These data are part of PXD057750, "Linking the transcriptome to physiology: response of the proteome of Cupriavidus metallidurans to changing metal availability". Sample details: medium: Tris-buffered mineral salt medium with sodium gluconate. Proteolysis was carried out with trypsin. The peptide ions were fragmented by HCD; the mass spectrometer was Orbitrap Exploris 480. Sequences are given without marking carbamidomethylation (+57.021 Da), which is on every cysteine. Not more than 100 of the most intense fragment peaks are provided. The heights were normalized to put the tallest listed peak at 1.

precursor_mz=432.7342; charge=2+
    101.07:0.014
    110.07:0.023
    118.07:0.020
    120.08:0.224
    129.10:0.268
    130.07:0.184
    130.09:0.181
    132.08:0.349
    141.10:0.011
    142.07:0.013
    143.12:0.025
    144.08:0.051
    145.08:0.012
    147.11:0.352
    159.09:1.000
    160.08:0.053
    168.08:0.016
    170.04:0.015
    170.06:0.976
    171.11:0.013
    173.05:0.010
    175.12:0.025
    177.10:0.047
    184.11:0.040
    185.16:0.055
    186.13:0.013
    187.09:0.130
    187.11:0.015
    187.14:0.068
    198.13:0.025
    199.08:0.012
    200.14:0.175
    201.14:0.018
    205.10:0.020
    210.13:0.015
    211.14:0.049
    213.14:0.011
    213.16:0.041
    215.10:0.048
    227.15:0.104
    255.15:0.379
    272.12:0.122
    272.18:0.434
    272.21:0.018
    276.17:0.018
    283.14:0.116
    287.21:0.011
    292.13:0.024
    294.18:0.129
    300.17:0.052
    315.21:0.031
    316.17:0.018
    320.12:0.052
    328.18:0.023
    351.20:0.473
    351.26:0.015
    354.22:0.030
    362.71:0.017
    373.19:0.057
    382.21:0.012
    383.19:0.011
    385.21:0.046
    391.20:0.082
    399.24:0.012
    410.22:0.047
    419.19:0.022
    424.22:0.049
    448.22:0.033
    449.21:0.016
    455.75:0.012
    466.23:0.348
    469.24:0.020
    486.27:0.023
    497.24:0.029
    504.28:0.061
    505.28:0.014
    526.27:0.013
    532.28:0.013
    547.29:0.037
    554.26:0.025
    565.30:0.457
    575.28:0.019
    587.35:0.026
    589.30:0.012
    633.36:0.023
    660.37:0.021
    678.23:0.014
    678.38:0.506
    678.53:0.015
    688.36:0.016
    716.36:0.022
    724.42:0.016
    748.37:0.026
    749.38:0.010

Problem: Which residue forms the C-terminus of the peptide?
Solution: Lysine (K).

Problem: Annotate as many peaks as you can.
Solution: 147.11 = y1+ +K | 294.18 = y2+ +F | 351.20 = y3+ +G | 466.23 = y4+ +D | 565.30 = y5+ +V | 678.38 = y6+ +L | 300.17 = b2+ +WL | 399.24 = b3+ +V | 129.10 = y1-H2O+ | 130.09 = y1-NH3+ | 276.17 = y2-H2O+ | 448.22 = y4-H2O+ | 547.29 = y5-H2O+ | 660.37 = y6-H2O+ | 272.18 = a2+ | 424.22 = parent-NH3++ | 173.05 = int. DG | 177.10 = int. GF-CO | 185.16 = int. LV-CO | 187.11 = int. VD-CO | 205.10 = int. GF | 213.16 = int. LV | 215.10 = int. VD | 272.12 = int. VDG | 320.12 = int. DGF | 328.18 = int. LVD | 385.21 = int. LVDG | 419.19 = int. VDGF | 120.08 = imm. F | 159.09 = imm. W

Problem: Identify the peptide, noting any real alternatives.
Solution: WLVDGFK (secure)

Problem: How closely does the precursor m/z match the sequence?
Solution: A theoretical m/z of 432.7343 puts the error at -0.3 ppm.

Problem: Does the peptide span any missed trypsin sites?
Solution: Missed cleavages: none.